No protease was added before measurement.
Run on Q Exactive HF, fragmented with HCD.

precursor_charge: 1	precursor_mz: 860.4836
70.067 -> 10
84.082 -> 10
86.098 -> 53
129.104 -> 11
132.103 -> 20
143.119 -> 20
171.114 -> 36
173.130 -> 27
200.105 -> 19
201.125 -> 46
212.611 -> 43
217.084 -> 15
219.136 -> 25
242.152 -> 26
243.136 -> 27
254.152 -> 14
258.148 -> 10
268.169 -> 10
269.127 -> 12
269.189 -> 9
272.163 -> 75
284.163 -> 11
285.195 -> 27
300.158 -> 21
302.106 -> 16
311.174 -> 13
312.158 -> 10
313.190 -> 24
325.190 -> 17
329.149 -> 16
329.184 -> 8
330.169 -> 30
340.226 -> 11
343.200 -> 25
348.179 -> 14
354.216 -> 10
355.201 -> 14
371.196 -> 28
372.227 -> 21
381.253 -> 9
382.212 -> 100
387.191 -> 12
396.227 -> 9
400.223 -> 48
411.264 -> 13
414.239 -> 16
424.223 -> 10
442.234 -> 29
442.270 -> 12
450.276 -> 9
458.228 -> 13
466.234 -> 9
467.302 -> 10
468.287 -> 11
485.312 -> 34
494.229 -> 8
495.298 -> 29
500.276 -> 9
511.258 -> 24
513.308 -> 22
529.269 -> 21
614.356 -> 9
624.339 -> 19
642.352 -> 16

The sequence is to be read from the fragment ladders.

Precursor m/z 860.4836, charge 1+, neutral mass 859.476 Da.

We read the y series from the C-terminus, starting from water plus a proton (19.018):
y1 132.103: +113.085 = L/I
y2 219.136: +87.033 = S
y3 348.179: +129.043 = E
The whole peptide (MH+) lies 512.30 above the last y ion, matching a gap, not read here

b ladder, starting at 1.007 for a proton, read from the N-terminus:
b2 201.125: +200.118 = a gap consistent with L/I + S, or T + V
b3 272.163: +71.038 = A
b4 343.200: +71.037 = A
b5 400.223: +57.023 = G
b6 513.308: +113.085 = L/I
b7 642.352: +129.044 = E
Last b ion to MH+ minus water: 200.12 = a gap consistent with L/I + S, or T + V

Sequence with mass gaps: (200.118 Da)AAGLESL. Any L could be I.

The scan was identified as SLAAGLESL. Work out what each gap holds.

The gap of 200.118 is SL, calculated 200.116.
The peptide's calculated mass is 859.465 Da.

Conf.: 99%
Peaks accounted for: 132.103 y1, 219.136 y2, 348.179 y3, 201.125 b2, 272.163 b3, 343.200 b4, 400.223 b5, 513.308 b6, 642.352 b7, 330.169 y3-H2O, 500.276 y5-H2O, 325.190 b4-H2O, 382.212 b5-H2O, 495.298 b6-H2O, 624.339 b7-H2O, 173.130 a2, 372.227 a5, 485.312 a6, 614.356 a7, 143.119 internal GL-CO, 171.114 internal GL, 200.105 internal AAG, 217.084 internal ES, 242.152 internal AGL, 243.136 internal LE, 300.158 internal GLE, 313.190 internal LAAG, 371.196 internal AGLE, 387.191 internal GLES, 86.098 L/I immonium